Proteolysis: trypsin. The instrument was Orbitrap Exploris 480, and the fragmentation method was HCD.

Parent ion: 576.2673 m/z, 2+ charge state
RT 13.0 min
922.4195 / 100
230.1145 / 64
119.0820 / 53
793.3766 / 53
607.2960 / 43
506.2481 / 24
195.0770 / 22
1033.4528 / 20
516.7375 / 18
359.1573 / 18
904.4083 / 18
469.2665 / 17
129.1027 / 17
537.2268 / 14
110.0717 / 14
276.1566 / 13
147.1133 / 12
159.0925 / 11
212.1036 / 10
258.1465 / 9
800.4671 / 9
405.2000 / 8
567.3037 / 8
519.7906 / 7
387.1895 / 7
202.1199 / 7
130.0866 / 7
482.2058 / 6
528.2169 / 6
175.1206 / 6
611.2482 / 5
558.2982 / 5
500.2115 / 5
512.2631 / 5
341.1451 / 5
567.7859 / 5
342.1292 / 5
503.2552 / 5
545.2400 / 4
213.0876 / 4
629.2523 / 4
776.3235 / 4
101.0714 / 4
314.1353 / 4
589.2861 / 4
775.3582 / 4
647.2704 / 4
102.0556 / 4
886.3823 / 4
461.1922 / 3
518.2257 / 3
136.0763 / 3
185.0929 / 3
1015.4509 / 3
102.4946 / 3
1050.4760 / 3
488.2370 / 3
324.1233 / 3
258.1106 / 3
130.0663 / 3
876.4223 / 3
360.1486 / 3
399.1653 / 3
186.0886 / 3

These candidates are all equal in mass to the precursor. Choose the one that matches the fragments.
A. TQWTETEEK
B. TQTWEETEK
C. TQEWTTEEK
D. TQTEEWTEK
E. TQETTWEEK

Answer: C, TQEWTTEEK.

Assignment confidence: 99%
Ions assigned:
922.42: y_7
230.11: b_2
793.38: y_6
607.30: y_5
506.25: y_4
1033.45: y_8-NH3
516.74: y_8-H2O^2
359.16: b_3
904.41: y_7-H2O
129.10: y_1-H2O
276.16: y_2
147.11: y_1
159.09: Imm-W
212.10: b_2-H2O
258.15: y_2-H2O
405.20: y_3
387.19: y_3-H2O
202.12: a_2
130.09: y_1-NH3
528.22: b_4-NH3
341.15: b_3-H2O
342.13: b_3-NH3
545.24: b_4
213.09: b_2-NH3
101.07: Imm-Q
589.29: y_5-H2O
775.36: y_6-H2O
102.06: Imm-E
461.19: int(TTEE)
518.23: int(EWTT)
1050.48: y_8
488.24: y_4-H2O
258.11: int(QE)